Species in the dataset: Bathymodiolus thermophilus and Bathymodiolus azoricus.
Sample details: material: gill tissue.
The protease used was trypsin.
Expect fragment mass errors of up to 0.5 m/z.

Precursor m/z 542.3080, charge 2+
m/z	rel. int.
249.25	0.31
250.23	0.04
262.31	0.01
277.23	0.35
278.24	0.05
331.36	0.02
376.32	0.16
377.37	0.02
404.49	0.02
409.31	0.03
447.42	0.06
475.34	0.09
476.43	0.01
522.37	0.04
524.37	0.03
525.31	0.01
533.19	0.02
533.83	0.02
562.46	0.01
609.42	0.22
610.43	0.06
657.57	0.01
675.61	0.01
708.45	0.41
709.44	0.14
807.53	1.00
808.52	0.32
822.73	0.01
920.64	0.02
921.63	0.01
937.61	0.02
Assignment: YLVVSLFDK [secure]
Molecular formula: C53H82N10O14 | Calculated mass: 1082.6012 Da | Mass error: +0.2 ppm | Explained intensity: 93% | Cleavages seen: 8 of 8 | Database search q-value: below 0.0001 | Measured neutral mass: 1082.601 Da | Order taken from the database: none
Fragment annotation:
* 262.31 = y2
* 409.31 = y3
* 522.37 = y4
* 609.42 = y5
* 708.45 = y6
* 807.53 = y7
* 404.49 = y7 2+
* 920.64 = y8
* 277.23 = b2
* 376.32 = b3
* 475.34 = b4
* 562.46 = b5
* 937.61 = b8
* 249.25 = a2
* 447.42 = a4
* 377.37 = b3 isotope
* 476.43 = b4 isotope
* 610.43 = y5 isotope
* 709.44 = y6 isotope
* 808.52 = y7 isotope
* 921.63 = y8 isotope